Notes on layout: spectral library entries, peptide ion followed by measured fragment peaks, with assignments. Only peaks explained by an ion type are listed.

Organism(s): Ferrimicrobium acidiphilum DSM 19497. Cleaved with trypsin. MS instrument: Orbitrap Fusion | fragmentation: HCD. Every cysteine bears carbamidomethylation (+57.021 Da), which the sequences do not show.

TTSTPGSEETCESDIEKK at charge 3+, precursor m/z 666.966
<peaks>
804.856 100 (y14²⁺)
898.897 39 (y16²⁺)
203.102 16 (b2)
175.107 14 (a2)
855.380 13 (y15²⁺)
795.853 8 (y14-H2O²⁺)
373.172 7 (b4-H2O)
272.123 5 (b3-H2O)
872.374 5 (b9-H2O)
1109.505 5 (y9)
756.332 5 (y13²⁺)
1008.463 4 (y8)
275.207 4 (y2)
719.390 4 (y6)
185.092 3 (b2-H2O)
1238.561 3 (y10)
949.416 3 (y17²⁺)
848.432 3 (y7)
889.897 3 (y16-H2O²⁺)
</peaks>
Reliability: secure